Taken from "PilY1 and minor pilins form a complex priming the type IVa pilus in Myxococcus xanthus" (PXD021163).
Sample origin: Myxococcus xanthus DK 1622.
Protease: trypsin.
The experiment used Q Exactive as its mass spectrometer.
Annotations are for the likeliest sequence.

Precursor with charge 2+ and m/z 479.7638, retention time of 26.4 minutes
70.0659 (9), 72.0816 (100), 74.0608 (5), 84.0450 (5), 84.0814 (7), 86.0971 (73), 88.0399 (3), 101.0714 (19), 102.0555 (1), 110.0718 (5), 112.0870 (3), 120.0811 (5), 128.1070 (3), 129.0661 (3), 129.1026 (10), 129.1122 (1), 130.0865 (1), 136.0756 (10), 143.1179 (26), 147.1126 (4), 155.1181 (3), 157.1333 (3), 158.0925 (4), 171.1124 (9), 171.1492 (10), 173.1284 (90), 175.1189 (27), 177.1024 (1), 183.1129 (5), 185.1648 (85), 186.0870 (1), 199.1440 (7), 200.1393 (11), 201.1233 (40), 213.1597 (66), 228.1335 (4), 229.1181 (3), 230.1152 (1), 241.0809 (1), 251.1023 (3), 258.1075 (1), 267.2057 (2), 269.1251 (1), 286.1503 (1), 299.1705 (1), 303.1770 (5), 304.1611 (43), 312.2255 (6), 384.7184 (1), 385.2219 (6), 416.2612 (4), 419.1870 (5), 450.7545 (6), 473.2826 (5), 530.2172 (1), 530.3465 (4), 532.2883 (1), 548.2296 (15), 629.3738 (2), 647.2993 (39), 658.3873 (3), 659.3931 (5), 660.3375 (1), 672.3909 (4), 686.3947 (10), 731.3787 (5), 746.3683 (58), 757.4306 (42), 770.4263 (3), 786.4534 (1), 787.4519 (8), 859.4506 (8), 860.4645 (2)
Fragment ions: 72.0816 -> imm. V; 84.0450 -> imm. E-H2O; 86.0971 -> imm. L/I; 88.0399 -> imm. D; 102.0555 -> imm. E; 112.0870 -> imm. R-NH3; 129.1122 -> imm. R; 158.0925 -> y1-NH3; 171.1492 -> VV-CO internal; 175.1189 -> y1; 185.1648 -> a2; 199.1440 -> VV internal; 201.1233 -> VE-CO internal; 213.1597 -> b2; 229.1181 -> VE internal; 286.1503 -> y2-H2O; 304.1611 -> y2; 312.2255 -> b3; 419.1870 -> y3; 530.2172 -> y4-H2O; 548.2296 -> y4; 647.2993 -> y5; 746.3683 -> y6; 859.4506 -> y7
Sequences that fit: {"VLVVEDER": 0.99}
Molecular formula: C41H71N11O15
Explained intensity: 63%
Cleavages seen: 7 of 7
Protein: Sigma-54 dependent DNA-binding response regulator (MXAN_0937, Q1DDS5)
Position in protein: 5-12
Species: Myxococcus xanthus
Precursor neutral mass: 957.513 Da
Order not shown by the fragments: none